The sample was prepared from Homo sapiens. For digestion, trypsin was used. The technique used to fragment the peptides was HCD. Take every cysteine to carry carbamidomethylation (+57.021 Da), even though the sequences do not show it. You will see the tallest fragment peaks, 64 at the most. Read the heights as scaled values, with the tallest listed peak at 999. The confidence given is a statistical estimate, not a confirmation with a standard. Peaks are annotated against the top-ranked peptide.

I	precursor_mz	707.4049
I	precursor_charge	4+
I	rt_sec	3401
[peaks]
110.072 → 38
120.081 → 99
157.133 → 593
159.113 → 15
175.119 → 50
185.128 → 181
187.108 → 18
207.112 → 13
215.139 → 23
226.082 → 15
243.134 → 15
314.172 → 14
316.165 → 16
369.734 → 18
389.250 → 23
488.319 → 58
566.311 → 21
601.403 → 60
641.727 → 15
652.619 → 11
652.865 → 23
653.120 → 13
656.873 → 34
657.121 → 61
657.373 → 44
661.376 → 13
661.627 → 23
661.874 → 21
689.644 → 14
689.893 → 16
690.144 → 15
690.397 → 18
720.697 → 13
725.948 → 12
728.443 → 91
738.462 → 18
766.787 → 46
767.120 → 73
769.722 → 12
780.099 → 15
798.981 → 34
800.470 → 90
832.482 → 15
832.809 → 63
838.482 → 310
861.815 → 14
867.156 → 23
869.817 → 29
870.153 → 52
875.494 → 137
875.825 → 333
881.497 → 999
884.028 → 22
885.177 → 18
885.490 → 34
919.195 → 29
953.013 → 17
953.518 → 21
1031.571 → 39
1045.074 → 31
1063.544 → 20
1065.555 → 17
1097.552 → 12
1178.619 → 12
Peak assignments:
| m/z | ion |
|---|---|
| 175.119 | y1 +R |
| 389.250 | y3 +TL |
| 488.319 | y4 +V |
| 601.403 | y5 +L |
| 738.462 | y6 +H |
| 369.734 | y6++ |
| 798.981 | y13++ |
| 884.028 | y15++ +GI |
| 641.727 | y16+++ +R |
| 728.443 | y18+++ +FL |
| 766.787 | y19+++ +D |
| 800.470 | y20+++ +T |
| 838.482 | y21+++ +N |
| 881.497 | y22+++ +E |
| 661.376 | y22++++ |
| 919.195 | y23+++ +I |
| 689.644 | y23++++ |
| 185.128 | b2 +AI |
| 314.172 | b3 +E |
| 1045.074 | b18++ |
| 157.133 | a2 |
| 215.139 | int TL |
| 243.134 | int IE |
| 110.072 | Imm-H |
| 120.081 | Imm-F |
| 661.627 | y22++++ isotope |
| 661.874 | y22++++ 2nd isotope |
| 689.893 | y23++++ isotope |
| 690.144 | y23++++ 2nd isotope |
| 690.397 | y23++++ 3rd isotope |
| 767.120 | y19+++ isotope |
What it could be:
  AIENTDFLRGIFISRELLHLVTLR 99%
Monoisotopic mass: 2825.5916 Da
Mass error: -0.4 ppm
Matched intensity: 72%
Bonds covered: 14 of 23
Precursor neutral mass: 2825.590 Da
Residues the ladder does not order: F7-L8, G10-I11, F12-L18, T22-L23